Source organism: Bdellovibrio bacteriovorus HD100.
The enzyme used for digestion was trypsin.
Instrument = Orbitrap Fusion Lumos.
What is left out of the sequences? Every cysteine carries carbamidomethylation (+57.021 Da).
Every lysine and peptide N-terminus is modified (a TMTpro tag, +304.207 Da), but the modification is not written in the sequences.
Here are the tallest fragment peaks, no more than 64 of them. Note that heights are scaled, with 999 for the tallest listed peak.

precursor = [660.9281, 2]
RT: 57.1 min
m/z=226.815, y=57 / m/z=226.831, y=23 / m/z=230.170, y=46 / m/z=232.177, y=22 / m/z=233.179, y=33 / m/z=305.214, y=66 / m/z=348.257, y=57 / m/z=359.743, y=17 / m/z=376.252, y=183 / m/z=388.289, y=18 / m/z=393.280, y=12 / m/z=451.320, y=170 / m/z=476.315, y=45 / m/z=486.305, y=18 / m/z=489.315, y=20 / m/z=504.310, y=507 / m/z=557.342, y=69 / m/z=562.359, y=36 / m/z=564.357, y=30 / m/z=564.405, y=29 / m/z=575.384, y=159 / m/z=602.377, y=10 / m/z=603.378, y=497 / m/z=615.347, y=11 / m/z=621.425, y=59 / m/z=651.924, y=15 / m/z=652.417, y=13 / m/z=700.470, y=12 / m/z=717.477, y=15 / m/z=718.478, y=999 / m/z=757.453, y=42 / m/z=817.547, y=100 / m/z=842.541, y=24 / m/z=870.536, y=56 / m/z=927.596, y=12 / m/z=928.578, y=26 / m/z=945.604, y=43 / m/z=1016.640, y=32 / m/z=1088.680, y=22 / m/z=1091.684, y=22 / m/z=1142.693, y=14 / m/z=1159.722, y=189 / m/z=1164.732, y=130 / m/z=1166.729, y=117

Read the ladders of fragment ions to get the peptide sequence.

At charge 2+, a precursor m/z of 660.9281 gives a neutral mass of 1319.842 Da.

y ladder, read from the C-terminal end, beginning with water plus a proton (19.018):
y1 451.320: +432.302 = K(+304.21)
y2 564.405: +113.085 = L/I
y3 621.425: +57.020 = G
y4 718.478: +97.053 = P
y5 817.547: +99.069 = V
y6 945.604: +128.057 = Q
Going from the last y ion to the whole peptide (MH+): 375.24 = A with the terminal +304.21

Reading the b ions from the N-terminus, with a proton (1.007) as the start:
b1 376.252: +375.245 = A with the terminal +304.21
b2 504.310: +128.058 = Q
b3 603.378: +99.068 = V
b5 757.453: +154.075 = maybe G + P; order not shown
b6 870.536: +113.083 = L/I
From the final b ion to the full peptide (MH+, water subtracted): 432.30 = K(+304.21)

matched_peptide = AQVPGLK; calculated_mass = 1319.842 Da. Note that the steps do not separate L from I.

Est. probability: 0.99
Assignments:
305.21  tag ion
348.26  a1
359.74  y4++
376.25  b1
451.32  y1
476.32  a2
486.31  b2-H2O
504.31  b2
564.41  y2
575.38  a3
603.38  b3
621.43  y3
651.92  prec-H2O++
652.42  prec-NH3++
700.47  y4-H2O
718.48  y4
757.45  b5
817.55  y5
842.54  a6
870.54  b6
928.58  y6-NH3
945.60  y6